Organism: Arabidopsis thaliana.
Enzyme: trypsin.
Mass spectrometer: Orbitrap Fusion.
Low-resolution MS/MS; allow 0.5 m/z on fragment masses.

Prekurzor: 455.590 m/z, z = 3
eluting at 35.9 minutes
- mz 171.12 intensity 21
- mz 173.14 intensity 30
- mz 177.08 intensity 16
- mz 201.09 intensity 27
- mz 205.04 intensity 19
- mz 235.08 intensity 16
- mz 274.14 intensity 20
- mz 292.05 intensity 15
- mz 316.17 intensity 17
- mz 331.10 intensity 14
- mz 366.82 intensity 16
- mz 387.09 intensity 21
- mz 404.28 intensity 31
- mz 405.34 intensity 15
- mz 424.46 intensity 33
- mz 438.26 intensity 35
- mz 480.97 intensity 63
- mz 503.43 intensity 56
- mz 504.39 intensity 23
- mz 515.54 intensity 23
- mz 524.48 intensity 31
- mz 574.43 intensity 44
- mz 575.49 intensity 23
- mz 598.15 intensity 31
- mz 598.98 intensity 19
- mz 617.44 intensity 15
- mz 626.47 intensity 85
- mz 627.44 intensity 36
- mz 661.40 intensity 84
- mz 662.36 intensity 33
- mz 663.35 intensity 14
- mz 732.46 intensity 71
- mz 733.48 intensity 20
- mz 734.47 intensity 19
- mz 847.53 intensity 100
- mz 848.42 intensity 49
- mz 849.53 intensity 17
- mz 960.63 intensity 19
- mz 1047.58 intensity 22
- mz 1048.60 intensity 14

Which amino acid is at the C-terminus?
Lysine, i.e. K.

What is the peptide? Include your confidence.
LGFSLDASAVTRK
Probability: 0.99

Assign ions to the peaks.
y8 at 847.53, y12++ at 626.47, y6 at 661.40, y7 at 732.46, y9++ at 480.97, y4 at 503.43, y8 isotope at 848.42, y5 at 574.43, y6 isotope at 662.36, y8++ at 424.46, y3 at 404.28, y10++ at 524.48, y11++ at 598.15, y4 isotope at 504.39, y10-H2O++ at 515.54, y10 at 1047.58, b2 at 171.12, y7 isotope at 733.48, y9 at 960.63, y7++ at 366.82, y12-H2O++ at 617.44, y10 isotope at 1048.60, y6++ at 331.10

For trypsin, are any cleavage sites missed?
1, on the C-terminal side of R12.